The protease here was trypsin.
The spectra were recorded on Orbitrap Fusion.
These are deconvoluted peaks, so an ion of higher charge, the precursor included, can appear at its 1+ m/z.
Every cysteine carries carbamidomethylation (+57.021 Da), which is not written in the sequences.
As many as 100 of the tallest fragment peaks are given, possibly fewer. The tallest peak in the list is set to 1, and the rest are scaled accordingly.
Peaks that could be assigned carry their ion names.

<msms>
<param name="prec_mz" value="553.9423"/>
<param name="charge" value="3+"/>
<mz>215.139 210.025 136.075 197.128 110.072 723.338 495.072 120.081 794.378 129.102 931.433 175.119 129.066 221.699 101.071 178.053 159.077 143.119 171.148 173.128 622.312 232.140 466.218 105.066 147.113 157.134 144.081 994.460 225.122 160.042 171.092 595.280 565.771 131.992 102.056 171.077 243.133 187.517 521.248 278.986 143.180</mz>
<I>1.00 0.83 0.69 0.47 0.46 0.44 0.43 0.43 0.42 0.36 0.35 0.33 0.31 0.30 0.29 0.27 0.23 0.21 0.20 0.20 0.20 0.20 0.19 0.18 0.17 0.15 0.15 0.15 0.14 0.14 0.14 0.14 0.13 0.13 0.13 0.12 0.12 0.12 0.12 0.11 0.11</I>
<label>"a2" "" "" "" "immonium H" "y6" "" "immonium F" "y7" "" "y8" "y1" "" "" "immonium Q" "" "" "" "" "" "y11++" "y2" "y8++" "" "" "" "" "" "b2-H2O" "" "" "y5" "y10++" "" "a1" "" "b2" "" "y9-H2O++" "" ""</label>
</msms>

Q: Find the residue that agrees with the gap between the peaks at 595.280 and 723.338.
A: The residue mass of glutamine (Q) is 128.059, which matches the gap of 128.058.

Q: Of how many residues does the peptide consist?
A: 15 residues in total.

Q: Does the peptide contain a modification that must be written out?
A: No, nothing to report.

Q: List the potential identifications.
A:
#1 ELSSLAQHAQFSEGR, 99%

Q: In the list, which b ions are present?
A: b2.

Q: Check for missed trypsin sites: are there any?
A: Zero missed sites.

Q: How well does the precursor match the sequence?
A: We calculate m/z 553.9410, so the error is +2.3 ppm.

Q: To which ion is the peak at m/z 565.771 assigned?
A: At m/z 565.771 the ion is y10++, which denotes the last 10 residues (AQHAQFSEGR), charge 2+.